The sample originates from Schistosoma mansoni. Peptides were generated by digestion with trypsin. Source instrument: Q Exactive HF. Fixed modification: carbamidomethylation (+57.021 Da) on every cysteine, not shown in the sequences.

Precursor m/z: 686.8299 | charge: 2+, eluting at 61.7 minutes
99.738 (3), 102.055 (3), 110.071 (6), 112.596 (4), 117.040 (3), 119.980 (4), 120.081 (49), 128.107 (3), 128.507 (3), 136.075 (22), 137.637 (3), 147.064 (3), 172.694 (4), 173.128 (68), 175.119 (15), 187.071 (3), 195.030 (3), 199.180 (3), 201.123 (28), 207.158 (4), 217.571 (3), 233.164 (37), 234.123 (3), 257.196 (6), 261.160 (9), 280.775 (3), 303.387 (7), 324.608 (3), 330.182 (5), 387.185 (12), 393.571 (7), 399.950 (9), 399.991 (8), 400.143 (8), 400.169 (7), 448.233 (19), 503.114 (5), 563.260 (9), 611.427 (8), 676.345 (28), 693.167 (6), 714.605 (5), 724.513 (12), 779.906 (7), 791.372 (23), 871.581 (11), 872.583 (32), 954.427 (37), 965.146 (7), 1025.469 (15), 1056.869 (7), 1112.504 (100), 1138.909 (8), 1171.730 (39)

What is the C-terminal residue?
Arginine, written R.

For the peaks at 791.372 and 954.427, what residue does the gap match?
The gap comes to 163.055. The residue that fits is tyrosine (Y), residue mass 163.063.

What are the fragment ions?
175.119 -> y1; 448.233 -> y3; 563.260 -> y4; 676.345 -> y5; 791.372 -> y6; 954.427 -> y7; 1025.469 -> y8; 1112.504 -> y9; 261.160 -> b2; 387.185 -> y6-H2O(2+); 330.182 -> b3-H2O; 233.164 -> a2; 120.081 -> imm. F; 136.075 -> imm. Y

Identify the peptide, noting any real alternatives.
LFSAYDLDCIR (prob. 99%)

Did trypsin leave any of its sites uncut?
Count: 0.

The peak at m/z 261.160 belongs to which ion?
The peak at m/z 261.160 comes from b2, that is, the first 2 residues (LF), charge 1+.